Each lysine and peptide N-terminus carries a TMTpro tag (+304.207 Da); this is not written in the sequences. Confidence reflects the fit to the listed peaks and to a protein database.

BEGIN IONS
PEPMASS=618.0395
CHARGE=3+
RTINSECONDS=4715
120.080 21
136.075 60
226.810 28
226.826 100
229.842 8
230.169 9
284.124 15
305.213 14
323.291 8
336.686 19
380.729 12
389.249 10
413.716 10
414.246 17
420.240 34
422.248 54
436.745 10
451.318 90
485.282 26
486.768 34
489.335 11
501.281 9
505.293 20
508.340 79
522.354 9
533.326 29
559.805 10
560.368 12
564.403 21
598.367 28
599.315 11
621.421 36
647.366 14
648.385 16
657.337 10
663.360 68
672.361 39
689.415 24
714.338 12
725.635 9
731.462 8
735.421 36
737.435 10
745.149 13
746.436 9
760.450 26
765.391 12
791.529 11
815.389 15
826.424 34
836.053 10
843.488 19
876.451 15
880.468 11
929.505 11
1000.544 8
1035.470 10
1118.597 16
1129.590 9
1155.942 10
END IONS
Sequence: AIAEATEAGLLGK, 99%
Chemical formula: C70[13C]14H144N16[15N]4O25; Monoisotopic mass: 1851.0963 Da; Error: +0.2 ppm; Bonds covered: 9 of 12; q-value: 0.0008; Residues the ladder does not order: A1-I2, T6-A8
What each peak is: whole tag = 305.213 | y1 = 451.318 | b2 = 489.335 | y2 = 508.340 | b3 = 560.368 | y3 = 621.421 | b4 = 689.415 | b5 = 760.450 | y5 = 791.529 | b6-H2O = 843.488 | b9 = 1118.597
Likely co-fragmented peptide: MYDTYGFPADLTR [z=3] - y3 = 389.249 | b2 = 599.315 | y6 = 672.361 | b3 = 714.338 | b4 = 815.389 | y8 = 876.451 | b6 = 1035.470

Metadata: The peptides result from digestion with trypsin. Measured on Orbitrap Fusion Lumos.